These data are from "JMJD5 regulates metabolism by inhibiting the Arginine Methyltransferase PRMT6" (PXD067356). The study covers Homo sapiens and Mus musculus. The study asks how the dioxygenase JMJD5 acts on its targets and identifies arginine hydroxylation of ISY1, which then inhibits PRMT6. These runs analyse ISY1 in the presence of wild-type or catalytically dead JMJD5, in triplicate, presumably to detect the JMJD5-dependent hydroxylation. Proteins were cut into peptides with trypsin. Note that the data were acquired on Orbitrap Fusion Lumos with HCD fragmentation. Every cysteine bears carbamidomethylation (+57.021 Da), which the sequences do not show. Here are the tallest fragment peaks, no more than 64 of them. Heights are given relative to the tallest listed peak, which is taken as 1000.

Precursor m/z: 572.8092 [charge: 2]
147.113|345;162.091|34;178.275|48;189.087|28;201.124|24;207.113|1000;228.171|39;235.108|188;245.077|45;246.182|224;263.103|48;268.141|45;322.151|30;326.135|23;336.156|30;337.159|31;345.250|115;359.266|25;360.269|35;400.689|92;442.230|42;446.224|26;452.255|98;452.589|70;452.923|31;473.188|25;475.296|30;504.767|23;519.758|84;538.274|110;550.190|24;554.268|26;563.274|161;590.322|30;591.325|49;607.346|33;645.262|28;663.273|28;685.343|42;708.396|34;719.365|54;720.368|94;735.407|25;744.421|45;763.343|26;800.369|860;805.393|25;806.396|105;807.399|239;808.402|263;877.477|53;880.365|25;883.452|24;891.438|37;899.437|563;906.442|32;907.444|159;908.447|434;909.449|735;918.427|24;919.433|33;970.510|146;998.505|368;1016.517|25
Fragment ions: y1 +K = 147.113 | y2 +V = 246.182 | y3 +V = 345.250 | y5 +FD = 607.346 | y6 +Q = 735.407 | y8 +AA = 877.477 | b2 +[Gln->pyro-Glu]-QR = 268.141 | b5 +AAQ = 538.274 | b6 +F = 685.343 | b7 +D = 800.369 | b7++ = 400.689 | b8 +V = 899.437 | b9 +V = 998.505 | y2-H2O = 228.171 | y5-NH3 = 590.322 | b3-NH3 = 322.151 | a9 = 970.510
First choice: [Gln->pyro-Glu]-QRAAQFDVVK
Chance of being right: 99%
Modifications: cyclisation to pyroglutamate on the N-terminus; Monoisotopic mass: 1143.6037 Da; Share of listed intensity explained: 40%; Bond coverage: 7 of 9